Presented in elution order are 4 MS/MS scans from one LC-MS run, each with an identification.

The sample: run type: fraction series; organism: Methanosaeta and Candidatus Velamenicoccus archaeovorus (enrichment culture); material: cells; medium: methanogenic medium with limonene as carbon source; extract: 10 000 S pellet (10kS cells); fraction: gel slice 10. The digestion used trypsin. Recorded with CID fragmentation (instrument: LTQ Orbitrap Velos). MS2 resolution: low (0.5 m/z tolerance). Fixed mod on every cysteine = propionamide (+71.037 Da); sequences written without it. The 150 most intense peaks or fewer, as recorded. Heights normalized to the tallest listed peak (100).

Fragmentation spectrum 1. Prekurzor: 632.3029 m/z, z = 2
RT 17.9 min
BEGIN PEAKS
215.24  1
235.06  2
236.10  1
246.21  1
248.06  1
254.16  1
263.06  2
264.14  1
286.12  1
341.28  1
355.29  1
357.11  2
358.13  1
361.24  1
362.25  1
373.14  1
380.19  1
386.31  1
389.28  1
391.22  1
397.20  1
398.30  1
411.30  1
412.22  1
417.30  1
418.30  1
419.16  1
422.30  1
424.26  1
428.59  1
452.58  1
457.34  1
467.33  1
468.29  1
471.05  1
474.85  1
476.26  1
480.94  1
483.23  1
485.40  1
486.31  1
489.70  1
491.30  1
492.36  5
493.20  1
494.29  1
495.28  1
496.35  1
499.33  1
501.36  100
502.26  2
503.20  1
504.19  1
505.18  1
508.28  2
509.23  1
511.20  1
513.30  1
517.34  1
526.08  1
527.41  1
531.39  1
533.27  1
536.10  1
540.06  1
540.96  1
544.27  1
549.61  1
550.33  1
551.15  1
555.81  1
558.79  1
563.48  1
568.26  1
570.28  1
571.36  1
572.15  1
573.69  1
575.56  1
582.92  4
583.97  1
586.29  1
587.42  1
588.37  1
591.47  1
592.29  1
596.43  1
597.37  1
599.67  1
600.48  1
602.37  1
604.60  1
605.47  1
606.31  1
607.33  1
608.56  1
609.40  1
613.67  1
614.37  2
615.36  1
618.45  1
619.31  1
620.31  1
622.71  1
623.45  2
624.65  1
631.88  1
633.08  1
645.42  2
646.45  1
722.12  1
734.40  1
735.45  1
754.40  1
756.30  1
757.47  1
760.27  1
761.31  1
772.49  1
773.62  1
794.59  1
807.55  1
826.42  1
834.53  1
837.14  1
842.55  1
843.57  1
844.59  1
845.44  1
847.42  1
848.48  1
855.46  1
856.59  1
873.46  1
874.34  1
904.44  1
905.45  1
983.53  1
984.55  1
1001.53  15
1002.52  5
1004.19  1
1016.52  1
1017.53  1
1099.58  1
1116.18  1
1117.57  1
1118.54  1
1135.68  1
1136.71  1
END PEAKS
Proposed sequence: VYPGSDHPYTK
Estimated confidence: firm
Explained peaks:
y9-H2O²⁺: 492.36
y9²⁺: 501.36
y10²⁺: 582.92
p-H2O²⁺: 623.45
y5: 645.42
y5 isotope: 646.45
y9: 1001.53
y9 isotope: 1002.52

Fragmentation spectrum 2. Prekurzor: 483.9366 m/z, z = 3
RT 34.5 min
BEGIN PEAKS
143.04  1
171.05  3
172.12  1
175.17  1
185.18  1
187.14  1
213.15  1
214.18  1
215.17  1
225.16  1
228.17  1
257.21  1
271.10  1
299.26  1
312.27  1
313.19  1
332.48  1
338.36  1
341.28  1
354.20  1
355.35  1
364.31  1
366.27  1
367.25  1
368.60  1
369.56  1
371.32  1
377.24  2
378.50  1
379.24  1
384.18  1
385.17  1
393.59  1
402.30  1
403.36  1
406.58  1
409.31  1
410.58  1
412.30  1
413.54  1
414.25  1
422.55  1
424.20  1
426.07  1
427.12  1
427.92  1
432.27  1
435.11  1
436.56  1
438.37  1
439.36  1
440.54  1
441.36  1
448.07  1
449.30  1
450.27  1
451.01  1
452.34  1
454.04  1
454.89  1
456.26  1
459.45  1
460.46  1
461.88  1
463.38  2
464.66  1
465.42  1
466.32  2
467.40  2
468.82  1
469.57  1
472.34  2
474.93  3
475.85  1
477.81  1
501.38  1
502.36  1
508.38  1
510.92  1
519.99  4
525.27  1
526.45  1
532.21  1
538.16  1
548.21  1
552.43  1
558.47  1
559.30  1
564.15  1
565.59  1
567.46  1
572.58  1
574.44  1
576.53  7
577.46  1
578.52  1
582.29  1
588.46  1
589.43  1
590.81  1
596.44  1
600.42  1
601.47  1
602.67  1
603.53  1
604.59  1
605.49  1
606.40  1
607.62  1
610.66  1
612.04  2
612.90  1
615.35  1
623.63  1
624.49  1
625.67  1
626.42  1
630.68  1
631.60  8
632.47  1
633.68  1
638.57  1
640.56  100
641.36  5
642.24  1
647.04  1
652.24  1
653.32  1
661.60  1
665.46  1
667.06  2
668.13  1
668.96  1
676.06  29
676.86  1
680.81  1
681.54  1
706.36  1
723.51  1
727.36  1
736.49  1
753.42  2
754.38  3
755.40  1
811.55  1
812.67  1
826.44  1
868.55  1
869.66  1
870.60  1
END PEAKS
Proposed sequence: VAGALLVVYDHHR
Estimated confidence: firm
Explained peaks:
b2: 171.05
y7²⁺: 463.38
y8²⁺: 519.99
y9²⁺: 576.53
y10²⁺: 612.04
y11-H2O²⁺: 631.60
y11²⁺: 640.56
y12-H2O²⁺: 667.06
y12²⁺: 676.06

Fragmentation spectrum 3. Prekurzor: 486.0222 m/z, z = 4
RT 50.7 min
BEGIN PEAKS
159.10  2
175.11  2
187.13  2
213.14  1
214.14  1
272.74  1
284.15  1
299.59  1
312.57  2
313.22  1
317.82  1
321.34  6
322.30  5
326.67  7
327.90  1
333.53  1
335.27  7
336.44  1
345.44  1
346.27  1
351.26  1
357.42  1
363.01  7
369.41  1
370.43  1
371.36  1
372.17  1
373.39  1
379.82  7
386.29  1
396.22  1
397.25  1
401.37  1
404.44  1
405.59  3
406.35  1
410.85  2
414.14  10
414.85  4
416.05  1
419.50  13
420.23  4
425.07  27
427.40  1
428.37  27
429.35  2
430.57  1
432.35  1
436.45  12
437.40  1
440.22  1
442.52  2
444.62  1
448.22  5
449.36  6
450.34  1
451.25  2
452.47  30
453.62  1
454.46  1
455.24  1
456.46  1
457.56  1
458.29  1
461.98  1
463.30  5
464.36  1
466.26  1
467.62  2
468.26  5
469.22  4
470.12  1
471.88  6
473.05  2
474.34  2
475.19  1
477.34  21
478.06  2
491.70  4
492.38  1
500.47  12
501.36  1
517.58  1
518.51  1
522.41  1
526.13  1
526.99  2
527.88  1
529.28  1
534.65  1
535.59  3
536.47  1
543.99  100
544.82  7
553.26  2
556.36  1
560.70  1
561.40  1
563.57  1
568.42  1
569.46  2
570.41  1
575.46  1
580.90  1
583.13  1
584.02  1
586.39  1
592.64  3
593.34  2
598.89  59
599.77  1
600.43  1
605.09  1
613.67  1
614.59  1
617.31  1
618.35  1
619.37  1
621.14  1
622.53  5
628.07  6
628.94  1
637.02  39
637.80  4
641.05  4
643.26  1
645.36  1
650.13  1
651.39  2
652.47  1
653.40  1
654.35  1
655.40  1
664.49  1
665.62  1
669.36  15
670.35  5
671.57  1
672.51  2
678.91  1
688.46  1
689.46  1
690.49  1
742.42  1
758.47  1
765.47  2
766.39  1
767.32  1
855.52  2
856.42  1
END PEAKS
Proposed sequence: IRVDNAWSQIDVQLKR
Estimated confidence: firm
Explained peaks:
W immonium: 159.10
b6²⁺: 335.27
y6²⁺: 379.82
y10³⁺: 425.07
b7²⁺: 428.37
y7²⁺: 436.45
b8²⁺: 471.88
y8²⁺: 500.47
y9²⁺: 543.99
y10²⁺: 637.02
b6: 669.36
b6 isotope: 670.35
y11²⁺: 672.51

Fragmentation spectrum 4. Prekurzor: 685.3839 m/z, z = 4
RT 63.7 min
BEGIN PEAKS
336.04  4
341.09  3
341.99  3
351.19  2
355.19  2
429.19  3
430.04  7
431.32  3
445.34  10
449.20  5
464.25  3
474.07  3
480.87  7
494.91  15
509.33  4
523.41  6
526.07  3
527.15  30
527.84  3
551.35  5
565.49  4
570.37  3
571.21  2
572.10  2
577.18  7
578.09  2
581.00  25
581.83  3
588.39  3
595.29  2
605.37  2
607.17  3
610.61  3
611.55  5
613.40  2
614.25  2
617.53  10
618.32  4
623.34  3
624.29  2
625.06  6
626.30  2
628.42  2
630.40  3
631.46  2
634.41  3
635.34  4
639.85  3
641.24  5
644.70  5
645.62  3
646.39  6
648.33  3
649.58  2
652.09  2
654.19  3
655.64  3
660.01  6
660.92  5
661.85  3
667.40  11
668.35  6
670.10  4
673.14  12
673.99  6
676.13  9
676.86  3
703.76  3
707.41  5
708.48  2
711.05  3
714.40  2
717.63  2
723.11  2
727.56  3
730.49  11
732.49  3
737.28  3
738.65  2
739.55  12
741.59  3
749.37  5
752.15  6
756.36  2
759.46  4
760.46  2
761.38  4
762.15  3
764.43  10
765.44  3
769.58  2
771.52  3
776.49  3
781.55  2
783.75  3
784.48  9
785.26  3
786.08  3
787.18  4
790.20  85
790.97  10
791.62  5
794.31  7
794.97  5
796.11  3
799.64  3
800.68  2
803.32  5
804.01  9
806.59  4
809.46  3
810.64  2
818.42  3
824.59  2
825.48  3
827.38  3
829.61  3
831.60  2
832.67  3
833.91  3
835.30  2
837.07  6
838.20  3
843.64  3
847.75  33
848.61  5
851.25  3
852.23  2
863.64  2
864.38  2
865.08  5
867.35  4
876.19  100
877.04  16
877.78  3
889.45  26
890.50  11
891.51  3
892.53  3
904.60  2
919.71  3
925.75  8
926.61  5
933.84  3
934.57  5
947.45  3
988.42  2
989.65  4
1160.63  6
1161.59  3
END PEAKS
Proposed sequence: YHAIYLGAVGDPDVKPGIIETGVLLK
Estimated confidence: firm
Explained peaks:
b8²⁺: 445.34
b9²⁺ or y14³⁺: 494.91
y15³⁺: 527.15
b11²⁺: 581.00
b5: 648.33
y7: 759.46
y7 isotope: 760.46
b6: 761.38
y15²⁺: 790.20
b7: 818.42
y16²⁺: 847.75
y17²⁺: 876.19
b8: 889.45
b8 isotope: 890.50
y18²⁺: 925.75
b11: 1160.63
b11 isotope: 1161.59